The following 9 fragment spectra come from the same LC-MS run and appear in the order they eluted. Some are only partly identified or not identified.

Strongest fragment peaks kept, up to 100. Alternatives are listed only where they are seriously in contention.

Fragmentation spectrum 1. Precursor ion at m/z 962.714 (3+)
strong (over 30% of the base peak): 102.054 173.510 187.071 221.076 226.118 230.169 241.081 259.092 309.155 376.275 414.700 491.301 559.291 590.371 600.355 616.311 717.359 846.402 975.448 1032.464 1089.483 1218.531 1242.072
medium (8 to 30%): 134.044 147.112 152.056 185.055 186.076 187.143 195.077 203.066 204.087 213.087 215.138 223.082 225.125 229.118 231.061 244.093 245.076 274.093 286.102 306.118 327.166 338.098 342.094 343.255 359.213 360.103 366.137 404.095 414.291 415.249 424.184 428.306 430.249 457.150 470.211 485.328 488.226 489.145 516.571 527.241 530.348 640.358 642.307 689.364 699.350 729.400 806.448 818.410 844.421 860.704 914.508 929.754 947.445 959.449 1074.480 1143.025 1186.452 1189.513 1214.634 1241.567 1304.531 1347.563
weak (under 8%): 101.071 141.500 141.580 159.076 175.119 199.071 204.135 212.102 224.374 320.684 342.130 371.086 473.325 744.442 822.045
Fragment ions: 846.402 [b6]; 975.448 [b7]; 309.155 [internal PQT-H2O]; 1032.464 [b8]; 616.311 [b4]; 1089.483 [b9]; 559.291 [b3]; 717.359 [b5]; 102.054 [imm(E)]; 230.169 [cleaved tag]; 221.076 [y2]; 1218.531 [b10]; 699.350 [b5-H2O]; 430.249 [b2]; 947.445 [a7]; 327.166 [internal PQT]; 489.145 [internal EEDD]; 244.093 [internal EGG]; 1347.563 [b11]; 203.066 [y2-H2O]; 689.364 [a5]; 359.213 [b1]; 818.410 [a6]; 342.094 [internal EDD-H2O]; 642.307 [y6-H2O]; 360.103 [internal EDD]; 101.071 [imm(Q)]
Best candidate: (tmt)-EAEGTEEGGEEEDDEEM(ox)DPQTIDS
Confidence in the match: 0.98
Other possibilities: n/a
Modifications: a TMT 6/10/11-plex tag on the N-terminus and oxidation on M17; Elemental formula: C110[13C]4H173N26[15N]O58S; Protein: Neurosecretory protein VGF (VGF, O15240); Peptide ends: one end was not made by the enzyme

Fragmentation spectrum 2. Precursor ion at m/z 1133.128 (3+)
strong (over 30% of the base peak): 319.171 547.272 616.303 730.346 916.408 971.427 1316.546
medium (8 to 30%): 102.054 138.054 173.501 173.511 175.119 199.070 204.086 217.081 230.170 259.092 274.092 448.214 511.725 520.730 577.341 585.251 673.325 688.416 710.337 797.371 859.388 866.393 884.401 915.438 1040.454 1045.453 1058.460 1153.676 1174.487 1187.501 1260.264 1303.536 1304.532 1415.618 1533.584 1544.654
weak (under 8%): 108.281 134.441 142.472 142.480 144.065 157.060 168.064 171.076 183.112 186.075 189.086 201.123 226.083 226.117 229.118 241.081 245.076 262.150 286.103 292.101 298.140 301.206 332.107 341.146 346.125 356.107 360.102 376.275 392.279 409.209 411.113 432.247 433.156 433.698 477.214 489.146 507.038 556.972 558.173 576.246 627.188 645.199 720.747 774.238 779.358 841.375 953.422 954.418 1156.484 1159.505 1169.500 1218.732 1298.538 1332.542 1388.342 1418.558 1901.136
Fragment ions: 319.171 [y3]; 1316.546 [b10]; 547.272 [b3]; 971.427 [b7]; 710.337 [b4]; 448.214 [y4]; 884.401 [b6]; 1187.501 [b9]; 1415.618 [b11]; 797.371 [b5]; 175.119 [y1]; 1058.460 [b8]; 1544.654 [b12]; 866.393 [b6-H2O]; 1040.454 [b8-H2O]; 230.170 [cleaved tag]; 102.054 [imm(E)]; 360.102 [internal EDD]; 954.418 [b7-H2O+i]; 432.247 [b2]; 262.150 [y2]; 1169.500 [b9-H2O]; 953.422 [b7-H2O]; 346.125 [internal SEE]; 779.358 [b5-H2O]; 301.206 [b1]; 1298.538 [b10-H2O]; 433.156 [internal SSEE]; 1159.505 [a9]; 489.146 [internal EDDE]; 332.107 [internal SED]
Best candidate: (tmt)-AMDYSSSSEEVESSEDDEEEGEGGP(ox)AEGSR with an M+1 precursor
Confidence in the match: 0.90
Other possibilities: n/a
Modifications: a TMT 6/10/11-plex tag on the N-terminus and oxidation on P25; Elemental formula: C130[13C]4H203N34[15N]O66S; Protein: Misshapen-like kinase 1 (MINK1, Q8N4C8)

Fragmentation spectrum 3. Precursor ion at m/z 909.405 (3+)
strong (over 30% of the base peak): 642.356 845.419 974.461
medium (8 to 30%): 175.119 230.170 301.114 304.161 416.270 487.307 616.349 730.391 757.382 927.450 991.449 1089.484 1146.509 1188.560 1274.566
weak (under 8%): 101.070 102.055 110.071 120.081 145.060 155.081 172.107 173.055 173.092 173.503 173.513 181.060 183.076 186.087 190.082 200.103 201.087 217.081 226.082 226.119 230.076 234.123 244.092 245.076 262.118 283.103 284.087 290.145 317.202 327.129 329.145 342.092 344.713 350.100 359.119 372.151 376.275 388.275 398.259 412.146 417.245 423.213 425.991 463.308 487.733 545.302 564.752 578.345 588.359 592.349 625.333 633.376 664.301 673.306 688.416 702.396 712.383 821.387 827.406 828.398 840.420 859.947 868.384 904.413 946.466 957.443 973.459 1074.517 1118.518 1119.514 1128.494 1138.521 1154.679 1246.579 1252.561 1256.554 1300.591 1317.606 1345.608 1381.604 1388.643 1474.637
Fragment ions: 642.356 [y5]; 845.419 [b6]; 974.461 [b7]; 616.349 [b4]; 487.307 [b3]; 991.449 [y8]; 175.119 [y1]; 416.270 [b2]; 927.450 [y8-CH4SO]; 730.391 [b5]; 1146.509 [b9]; 757.382 [y6]; 301.114 [internal N(deam)GQ]; 304.161 [y2]; 1089.484 [b8]; 230.170 [cleaved tag]; 1274.566 [b10]; 1188.560 [y10-CH4SO]; 417.245 [y3]; 1252.561 [y10]; 1138.521 [y9]; 1074.517 [y9-CH4SO]; 1317.606 [a11]; 317.202 [b1]; 120.081 [imm(F)]; 946.466 [a7]; 226.119 [internal PQ]; 904.413 [y7]; 201.087 [internal AE]; 102.055 [imm(E)]; 101.070 [imm(Q)]; 186.087 [internal GQ]; 1388.643 [y12-CH4SO]; 827.406 [b6-H2O]; 226.082 [internal EN-H2O]; 1256.554 [b10-H2O]; 234.123 [internal NF-CO]; 1381.604 [y11]; 957.443 [b7-NH3]; 244.092 [internal EN]; 262.118 [internal NF]; 245.076 [internal DE]; 388.275 [a2]; 350.100 [internal SM(ox)D]; 625.333 [y5-NH3]; 145.060 [internal N(deam)G-CO]; 173.055 [internal N(deam)G]; 372.151 [internal N(deam)GQA]; 545.302 [y4]; 1345.608 [b11]; 840.420 [y7-CH4SO]; 359.119 [internal END]; 828.398 [b6-NH3]; 1246.579 [a10]; 183.076 [internal AE-H2O]; 588.359 [a4]; 1128.494 [b9-H2O]; 230.076 [internal ND]; 1118.518 [a9]; 702.396 [a5]; 217.081 [internal DE-CO]; 398.259 [b2-H2O]; 172.107 [internal QA-CO]; 712.383 [b5-H2O]; 173.092 [internal AE-CO]; 1474.637 [b12]; 329.145 [internal QAE]; 200.103 [internal QA]
Best candidate: (tmt)-SVAENDEN(deam)GQAENFSM(ox)DPQLER
Confidence in the match: 0.99
Other possibilities: n/a
Modifications: a TMT 6/10/11-plex tag on the N-terminus, deamidation on N8 and oxidation on M16; Elemental formula: C108[13C]4H173N30[15N]O46S; Protein: Dynamin-3 (DNM3, Q9UQ16)

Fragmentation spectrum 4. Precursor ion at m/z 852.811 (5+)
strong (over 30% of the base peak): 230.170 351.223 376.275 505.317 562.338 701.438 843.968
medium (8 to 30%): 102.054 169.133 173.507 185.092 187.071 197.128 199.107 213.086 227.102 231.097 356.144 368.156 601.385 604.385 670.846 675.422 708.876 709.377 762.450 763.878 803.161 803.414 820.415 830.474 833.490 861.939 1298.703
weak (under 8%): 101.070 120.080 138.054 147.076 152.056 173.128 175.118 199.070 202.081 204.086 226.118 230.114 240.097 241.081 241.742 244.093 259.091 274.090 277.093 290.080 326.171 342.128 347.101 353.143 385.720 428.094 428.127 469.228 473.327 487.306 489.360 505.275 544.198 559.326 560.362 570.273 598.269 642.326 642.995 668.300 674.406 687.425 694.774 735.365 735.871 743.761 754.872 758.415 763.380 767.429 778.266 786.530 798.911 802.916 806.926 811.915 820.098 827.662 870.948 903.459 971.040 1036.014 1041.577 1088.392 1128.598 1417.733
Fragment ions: 701.438 [y4]; 376.275 [y1]; 505.317 [y2]; 351.223 [y4^2]; 230.170 [cleaved tag]; 820.415 [b14^2]; 763.878 [b13^2]; 356.144 [internal PEE]; 670.846 [b11^2]; 604.385 [y3]; 830.474 [y5]; 102.054 [a1]; 861.939 [b15-H2O^2]; 1298.703 [y9]; 870.948 [b15^2]; 754.872 [b13-H2O^2]; 342.128 [internal PDE]; 598.269 [internal PEELE]; 811.915 [b14-NH3^2]; 101.070 [imm(Q)]; 487.306 [y2-H2O]; 1041.577 [b8]; 244.093 [internal GEG]; 347.101 [internal GEC(cam)]; 1128.598 [b9]; 326.171 [internal EPV]; 226.118 [internal GPA]; 735.871 [b12^2+i]; 735.365 [b12^2]; 687.425 [b4]; 469.228 [internal PEEL]
Best candidate: EVTK(tmt)GPAESPDEGITTTEGEGEC(cam)EQTPEELEPVEK(tmt)
Confidence in the match: 0.90
Other possibilities: n/a
Modifications: a TMT 6/10/11-plex tag on K4, carbamidomethylation on C23 and a TMT 6/10/11-plex tag on K35; Elemental formula: C173[13C]8H289N41[15N]2O72S; Protein: Microtubule-associated protein 1B (MAP1B, P46821)

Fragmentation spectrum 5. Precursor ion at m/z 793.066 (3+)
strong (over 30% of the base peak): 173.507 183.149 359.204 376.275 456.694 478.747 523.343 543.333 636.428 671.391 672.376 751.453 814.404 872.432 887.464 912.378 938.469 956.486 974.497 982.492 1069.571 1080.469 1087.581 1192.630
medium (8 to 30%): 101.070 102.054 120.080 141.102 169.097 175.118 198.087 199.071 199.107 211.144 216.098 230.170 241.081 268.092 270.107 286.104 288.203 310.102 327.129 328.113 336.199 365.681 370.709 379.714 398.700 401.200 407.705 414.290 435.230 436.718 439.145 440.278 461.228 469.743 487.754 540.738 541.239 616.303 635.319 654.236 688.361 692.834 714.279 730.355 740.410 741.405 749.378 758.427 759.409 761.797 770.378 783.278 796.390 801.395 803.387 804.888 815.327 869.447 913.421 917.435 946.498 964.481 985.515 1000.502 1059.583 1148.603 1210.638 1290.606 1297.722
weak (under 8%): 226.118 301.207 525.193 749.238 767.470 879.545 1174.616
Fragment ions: 956.486 [b7-H2O]; 974.497 [b7]; 982.492 [y10-H3PO4]; 1087.581 [b8]; 359.204 [y3]; 543.333 [b3]; 1080.469 [y10]; 671.391 [b4]; 887.464 [b6]; 183.149 [internal LP-CO]; 814.404 [y8-H3PO4]; 1192.630 [y12-H3PO4]; 912.378 [y8]; 1069.571 [b8-H2O]; 456.694 [y8^2]; 230.170 [cleaved tag]; 211.144 [internal LP]; 414.290 [b2]; 758.427 [b5]; 141.102 [internal PA-CO]; 1290.606 [y12]; 198.087 [internal QS-H2O]; 169.097 [internal PA]; 175.118 [y1]; 216.098 [internal QS]; 1059.583 [a8]; 946.498 [a7]; 714.279 [y6]; 102.054 [imm(E)]; 407.705 [y8-H3PO4^2]; 616.303 [y6-H3PO4]; 869.447 [b6-H2O]; 740.410 [b5-H2O]; 541.239 [y10^2+i]; 815.327 [y7]; 540.738 [y10^2]; 101.070 [imm(Q)]; 1297.722 [b10]; 199.107 [internal PT]; 301.207 [b1]
Best candidate: (tmt)-ALEQSQ(deam)SLPLPAPTS(ph)TSPSR
Confidence in the match: 0.90
Other possibilities: n/a
Modifications: a TMT 6/10/11-plex tag on the N-terminus, deamidation on Q6 and phosphorylation on S15; Elemental formula: C96[13C]4H167N25[15N]O38P; Protein: Guanine nucleotide exchange factor DBS (MCF2L, O15068)

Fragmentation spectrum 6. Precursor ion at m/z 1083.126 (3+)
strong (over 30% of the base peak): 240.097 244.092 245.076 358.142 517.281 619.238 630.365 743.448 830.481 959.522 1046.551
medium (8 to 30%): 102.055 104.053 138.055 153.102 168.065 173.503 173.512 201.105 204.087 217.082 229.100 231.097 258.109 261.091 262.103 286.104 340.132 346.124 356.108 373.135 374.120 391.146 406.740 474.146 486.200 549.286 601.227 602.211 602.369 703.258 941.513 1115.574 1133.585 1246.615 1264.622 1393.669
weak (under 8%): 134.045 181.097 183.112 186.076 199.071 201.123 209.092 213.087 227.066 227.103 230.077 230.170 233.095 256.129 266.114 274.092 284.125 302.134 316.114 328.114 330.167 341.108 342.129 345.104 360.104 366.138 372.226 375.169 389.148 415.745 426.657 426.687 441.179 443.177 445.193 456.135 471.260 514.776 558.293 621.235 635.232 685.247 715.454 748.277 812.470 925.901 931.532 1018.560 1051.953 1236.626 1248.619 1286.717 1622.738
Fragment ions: 743.448 [b5]; 619.238 [y5]; 630.365 [b4]; 959.522 [b7]; 358.142 [internal EPM]; 245.076 [y2-NH3]; 517.281 [b3]; 240.097 [internal EQ-H2O]; 1046.551 [b8]; 830.481 [b6]; 244.092 [y2-H2O]; 1133.585 [b9]; 229.100 [internal PM]; 262.103 [y2]; 201.105 [internal PM-CO]; 1115.574 [b9-H2O]; 486.200 [internal PMEQ]; 261.091 [internal ME]; 373.135 [y3-H2O]; 602.211 [y5-NH3]; 941.513 [b7-H2O]; 391.146 [y3]; 258.109 [internal EQ]; 231.097 [internal TE]; 601.227 [y5-H2O]; 474.146 [internal ENDD]; 374.120 [y3-NH3]; 104.053 [imm(M)]; 340.132 [internal EPM-H2O]; 102.055 [imm(E)]; 346.124 [internal TDE]; 602.369 [a4]; 217.082 [internal SE]; 230.170 [cleaved tag]; 230.077 [internal ND]; 715.454 [a5]; 812.470 [b6-H2O]; 134.045 [y1]; 284.125 [internal EAT-H2O]; 389.148 [internal MEQ]; 342.129 [internal DEP]; 199.071 [internal SE-H2O]; 345.104 [internal NDD]; 443.177 [internal TDEP]; 233.095 [internal ME-CO]; 360.104 [internal DDE]; 302.134 [internal EAT]; 201.123 [internal LS]; 445.193 [internal EVTD]; 213.087 [internal TE-H2O]; 330.167 [internal LSE]; 931.532 [a7]; 316.114 [internal DEA]; 183.112 [internal LS-H2O]; 748.277 [y6]; 209.092 [internal EP-H2O]; 227.103 [internal EP]; 1018.560 [a8]; 328.114 [internal TDE-H2O]
Best candidate: (tmt)-TGEILSESSM(ox)ENDDEATEVTDEPMEQD with an M+1 precursor
Confidence in the match: 0.55
Other possibilities: (tmt)-TGEILSESSMENDDEATEVTDEP(ox)MEQD with an M+1 precursor - 0.20; (tmt)-TGEILSESSMENDDEATEVTDEPM(ox)EQD with an M+1 precursor - 0.15
Too few site-determining ions to place the modification firmly.
Protein: Serine/threonine-protein phosphatase 4 regulatory subunit 2 (PPP4R2, Q9NY27)

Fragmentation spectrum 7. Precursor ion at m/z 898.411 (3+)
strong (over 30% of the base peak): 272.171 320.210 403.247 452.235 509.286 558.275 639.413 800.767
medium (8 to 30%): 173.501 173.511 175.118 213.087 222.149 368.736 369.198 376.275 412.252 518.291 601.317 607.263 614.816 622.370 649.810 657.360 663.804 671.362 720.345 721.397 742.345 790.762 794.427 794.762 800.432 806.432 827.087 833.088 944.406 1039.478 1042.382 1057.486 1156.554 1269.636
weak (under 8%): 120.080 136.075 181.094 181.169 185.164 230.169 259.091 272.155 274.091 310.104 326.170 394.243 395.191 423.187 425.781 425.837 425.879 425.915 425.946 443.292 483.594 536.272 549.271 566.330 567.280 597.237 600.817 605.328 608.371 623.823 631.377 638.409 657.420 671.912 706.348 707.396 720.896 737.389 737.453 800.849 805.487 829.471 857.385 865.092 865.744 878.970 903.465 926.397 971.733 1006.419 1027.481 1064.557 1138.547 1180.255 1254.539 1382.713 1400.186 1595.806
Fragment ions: 320.210 [b4-H3PO4^2]; 639.413 [b4-H3PO4]; 272.171 [y2]; 452.235 [b6-H3PO4^2]; 558.275 [b8-H3PO4^2]; 671.362 [b10-H3PO4^2]; 944.406 [y9-H3PO4]; 614.816 [b9-H3PO4^2]; 1057.486 [y10-H3PO4]; 607.263 [b8^2]; 1156.554 [y11-H3PO4]; 369.198 [b4^2]; 1269.636 [y12-H3PO4]; 368.736 [b5-H3PO4^2]; 742.345 [y7-H3PO4]; 1042.382 [y9]; 720.345 [b10^2]; 175.118 [y1]; 663.804 [b9^2]; 222.149 [b2^2]; 213.087 [internal PD]; 721.397 [b11-H3PO4^2+i]; 326.170 [internal PDI]; 903.465 [b6-H3PO4]; 720.896 [b11-H3PO4^2]; 1254.539 [y11]; 230.169 [cleaved tag]; 597.237 [y5]; 737.389 [b4]; 865.744 [parent-H3PO4^3]; 443.292 [b2]; 1382.713 [y13-H3PO4]
Best candidate: (tmt)-GRLT(ph)PS(ph)PDIIVLSDNEASS(ph)PR
Confidence in the match: 0.95
Other possibilities: n/a
Modifications: a TMT 6/10/11-plex tag on the N-terminus, phosphorylation on T4, phosphorylation on S6 and phosphorylation on S19; Elemental formula: C102[13C]4H181N29[15N]O45P3; Protein: Transcriptional repressor p66-beta (GATAD2B, Q8WXI9)

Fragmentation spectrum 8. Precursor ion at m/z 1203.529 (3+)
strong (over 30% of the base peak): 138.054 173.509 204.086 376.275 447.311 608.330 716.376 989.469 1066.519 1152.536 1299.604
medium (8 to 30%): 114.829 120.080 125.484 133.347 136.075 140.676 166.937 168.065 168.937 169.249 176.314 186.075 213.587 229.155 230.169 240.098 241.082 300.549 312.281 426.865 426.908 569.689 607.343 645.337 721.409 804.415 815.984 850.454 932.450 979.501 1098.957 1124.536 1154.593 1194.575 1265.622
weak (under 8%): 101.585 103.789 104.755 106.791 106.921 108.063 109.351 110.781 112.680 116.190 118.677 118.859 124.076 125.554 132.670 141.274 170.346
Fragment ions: 1152.536 [b9]; 376.275 [y1]; 716.376 [b5]; 447.311 [y2]; 989.469 [b8]; 1299.604 [b10]; 1265.622 [y9]; 645.337 [b4]; 136.075 [imm(Y)]; 607.343 [y3]; 1124.536 [a9]; 120.080 [imm(F)]; 1194.575 [y8]; 230.169 [cleaved tag]; 932.450 [b7]
Best candidate: (tmt)-EGTQASEGYFS(ph)QSQEEEFAQ(deam)SEELC(cam)AK(tmt)
Confidence in the match: 0.75
Other possibilities: (tmt)-EGTQASEGYFSQSQEEEFAQS(ph)EELC(cam)AK(tmt) with an M+1 precursor - 0.10
Protein: Drebrin (DBN1, Q16643)

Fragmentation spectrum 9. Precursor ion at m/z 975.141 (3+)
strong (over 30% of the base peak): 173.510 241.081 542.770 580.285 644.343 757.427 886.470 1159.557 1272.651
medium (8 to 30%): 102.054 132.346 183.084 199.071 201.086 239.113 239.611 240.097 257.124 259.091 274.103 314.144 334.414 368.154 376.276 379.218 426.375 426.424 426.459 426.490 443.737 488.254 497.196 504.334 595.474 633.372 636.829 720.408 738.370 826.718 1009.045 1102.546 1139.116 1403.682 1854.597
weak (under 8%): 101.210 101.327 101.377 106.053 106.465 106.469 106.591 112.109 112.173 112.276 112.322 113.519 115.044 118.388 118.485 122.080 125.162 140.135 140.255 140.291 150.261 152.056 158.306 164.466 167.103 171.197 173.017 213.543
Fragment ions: 1159.557 [b9]; 886.470 [b6]; 644.343 [b4]; 1272.651 [b10]; 757.427 [b5]; 1102.546 [b8]; 1403.682 [b11]; 102.054 [imm(E)]; 274.103 [internal SEG]
Best candidate: (tmt)-VAEDLESEGLMAEEVQAVQQQEVY
Confidence in the match: 0.90
Other possibilities: n/a
Modifications: a TMT 6/10/11-plex tag on the N-terminus; Elemental formula: C122[13C]4H200N29[15N]O47S; Protein: Spectrin alpha chain, non-erythrocytic 1 (SPTAN1, Q13813); Peptide ends: one end was not made by the enzyme

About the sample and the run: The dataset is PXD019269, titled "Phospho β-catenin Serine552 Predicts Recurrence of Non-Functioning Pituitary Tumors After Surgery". This sample is of Homo sapiens origin. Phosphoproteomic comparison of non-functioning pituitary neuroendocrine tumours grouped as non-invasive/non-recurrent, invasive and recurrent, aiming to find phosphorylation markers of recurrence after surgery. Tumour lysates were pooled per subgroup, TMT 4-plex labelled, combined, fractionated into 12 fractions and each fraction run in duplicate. Sample details: material: pituitary tumour tissue; clinical group: non-functioning pituitary tumour; extract: TiO2 phosphopeptide enrichment; tmt channels: non-invasive/non-recurrent (126), invasive (127, 129), recurrent (130); fraction: bRPLC fraction 2. Proteolysis: trypsin. Spectra were recorded on LTQ Orbitrap using HCD fragmentation.